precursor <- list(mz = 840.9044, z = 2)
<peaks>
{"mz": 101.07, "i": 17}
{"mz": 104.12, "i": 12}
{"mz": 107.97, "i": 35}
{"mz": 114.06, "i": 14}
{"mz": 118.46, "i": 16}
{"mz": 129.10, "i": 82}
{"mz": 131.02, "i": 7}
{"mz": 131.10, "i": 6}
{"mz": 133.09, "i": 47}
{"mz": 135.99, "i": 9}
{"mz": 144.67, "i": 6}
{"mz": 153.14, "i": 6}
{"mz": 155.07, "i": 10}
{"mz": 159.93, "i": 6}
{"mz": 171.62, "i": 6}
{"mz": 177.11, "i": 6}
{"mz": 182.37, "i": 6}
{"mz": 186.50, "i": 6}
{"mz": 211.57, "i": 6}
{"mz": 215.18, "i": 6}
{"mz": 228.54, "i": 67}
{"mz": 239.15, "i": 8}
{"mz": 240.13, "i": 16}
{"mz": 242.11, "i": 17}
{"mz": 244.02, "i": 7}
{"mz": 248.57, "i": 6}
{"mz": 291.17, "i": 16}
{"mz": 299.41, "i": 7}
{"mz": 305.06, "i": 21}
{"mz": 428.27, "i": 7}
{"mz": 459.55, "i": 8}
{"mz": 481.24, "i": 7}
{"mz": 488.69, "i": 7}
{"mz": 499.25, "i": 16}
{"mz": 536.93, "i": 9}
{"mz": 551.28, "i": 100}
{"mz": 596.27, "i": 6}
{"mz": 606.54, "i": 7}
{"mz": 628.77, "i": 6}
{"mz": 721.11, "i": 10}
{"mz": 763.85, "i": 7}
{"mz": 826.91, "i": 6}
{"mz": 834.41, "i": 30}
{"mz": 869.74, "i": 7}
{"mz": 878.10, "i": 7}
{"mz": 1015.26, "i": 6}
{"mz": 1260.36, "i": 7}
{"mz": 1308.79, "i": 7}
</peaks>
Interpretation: [Acetyl]-AQKENAYPWPYGSK [probable, 90%]
Modifications: acetylation on the N-terminus
Formula: C78H109N19O23
Error: -0.1 ppm
Bond coverage: 6 of 13
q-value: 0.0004
Source protein: Aurora kinase B (Aurkb, O70126)
Location: 2-15
Taxon: Mus musculus
Residues the ladder does not order: K3-E4, N5-Y7, P8-W9, P10-Y11, G12-K14
Assignments:
mz,ion
291.17,y3+
551.28,y5+
834.41,y7+
114.06,b1+
242.11,b2+
499.25,b4+
129.10,y1-H2O+
481.24,b4-H2O+
596.27,b5-NH3+
101.07,imm. Q

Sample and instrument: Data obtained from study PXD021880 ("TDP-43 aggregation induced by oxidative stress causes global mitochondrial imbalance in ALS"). Derived from Mus musculus. Peptides were generated by digestion with trypsin. Acquisition instrument: Q Exactive HF. Note that fragments of known charge are reported as if singly charged.